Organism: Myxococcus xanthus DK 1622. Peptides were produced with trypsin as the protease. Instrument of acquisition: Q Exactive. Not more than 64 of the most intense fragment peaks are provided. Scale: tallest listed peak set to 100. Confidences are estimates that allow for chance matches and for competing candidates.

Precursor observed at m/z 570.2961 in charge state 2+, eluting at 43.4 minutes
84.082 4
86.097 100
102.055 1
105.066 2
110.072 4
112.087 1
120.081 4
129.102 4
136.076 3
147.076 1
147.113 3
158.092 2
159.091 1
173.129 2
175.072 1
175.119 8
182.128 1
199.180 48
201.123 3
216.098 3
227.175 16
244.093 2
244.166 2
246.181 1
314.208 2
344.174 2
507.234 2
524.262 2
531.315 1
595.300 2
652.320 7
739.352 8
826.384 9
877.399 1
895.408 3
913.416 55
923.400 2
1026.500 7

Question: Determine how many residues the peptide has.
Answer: Peptide length = 10 residues.

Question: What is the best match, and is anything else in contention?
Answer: ILSSSGAYWR (prob. 0.99)

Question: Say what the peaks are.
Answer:
| m/z | ion |
|---|---|
| 175.119 | y(1)+ |
| 524.262 | y(3)+ |
| 595.300 | y(4)+ |
| 652.320 | y(5)+ |
| 739.352 | y(6)+ |
| 826.384 | y(7)+ |
| 913.416 | y(8)+ |
| 1026.500 | y(9)+ |
| 227.175 | b(2)+ |
| 314.208 | b(3)+ |
| 158.092 | y(1)-NH3+ |
| 344.174 | y(2)-NH3+ |
| 507.234 | y(3)-NH3+ |
| 895.408 | y(8)-H2O+ |
| 199.180 | a(2)+ |
| 147.076 | int SS-CO |
| 173.129 | int LS-CO |
| 175.072 | int SS |
| 201.123 | int LS |
| 216.098 | int SGA |
| 86.097 | L/I immonium |
| 112.087 | R-NH3 immonium |
| 136.076 | Y immonium |
| 159.091 | W immonium |